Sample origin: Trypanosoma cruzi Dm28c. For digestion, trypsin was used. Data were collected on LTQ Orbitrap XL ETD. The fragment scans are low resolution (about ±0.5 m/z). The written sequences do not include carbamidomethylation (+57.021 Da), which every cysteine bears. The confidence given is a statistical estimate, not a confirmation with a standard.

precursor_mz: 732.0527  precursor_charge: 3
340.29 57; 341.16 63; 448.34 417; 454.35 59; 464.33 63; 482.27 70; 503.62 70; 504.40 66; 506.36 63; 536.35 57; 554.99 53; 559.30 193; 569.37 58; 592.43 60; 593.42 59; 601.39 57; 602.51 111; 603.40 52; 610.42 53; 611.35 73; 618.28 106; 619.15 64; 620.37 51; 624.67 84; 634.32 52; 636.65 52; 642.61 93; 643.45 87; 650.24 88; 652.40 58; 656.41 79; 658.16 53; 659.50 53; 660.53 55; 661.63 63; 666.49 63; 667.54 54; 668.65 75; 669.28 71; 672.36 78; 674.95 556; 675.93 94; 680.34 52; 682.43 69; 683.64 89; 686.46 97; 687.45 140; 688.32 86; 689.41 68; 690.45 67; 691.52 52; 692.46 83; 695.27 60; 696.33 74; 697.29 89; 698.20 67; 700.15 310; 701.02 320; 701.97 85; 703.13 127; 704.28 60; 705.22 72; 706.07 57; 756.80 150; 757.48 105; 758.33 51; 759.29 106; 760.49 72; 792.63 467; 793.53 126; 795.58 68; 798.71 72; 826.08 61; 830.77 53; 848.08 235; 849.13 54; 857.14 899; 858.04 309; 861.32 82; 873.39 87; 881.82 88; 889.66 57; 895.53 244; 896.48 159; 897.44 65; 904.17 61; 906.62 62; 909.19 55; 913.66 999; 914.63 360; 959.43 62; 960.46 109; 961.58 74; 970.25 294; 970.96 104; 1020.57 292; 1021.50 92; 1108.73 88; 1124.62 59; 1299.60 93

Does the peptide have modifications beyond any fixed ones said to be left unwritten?
Yes: oxidation on M10.

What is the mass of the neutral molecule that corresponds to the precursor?
Taking the proton mass 1.00728 off the m/z and then multiplying by 3 gives 2193.136 Da.

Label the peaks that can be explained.
  602.51 y5
  895.53 y8 +PPV
  448.34 y8++
  569.37 y10++ +LE
  700.15 y12++ +DM(ox)
  756.80 y13++ +L
  792.63 y14++ +A
  857.14 y15++ +E
  913.66 y16++ +L
  970.25 y17++ +L
  1020.57 y18++ +T
  482.27 b5
  611.35 b6 +E
  682.43 b7 +A
  795.58 b8 +L
  1299.60 b12
  650.24 b12++
  848.08 y15-H2O++
  464.33 b5-H2O
  603.40 y5 M+1
  896.48 y8 M+1

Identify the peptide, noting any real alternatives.
GPTLLEALDM(ox)LEPPVRPSDK (0.99)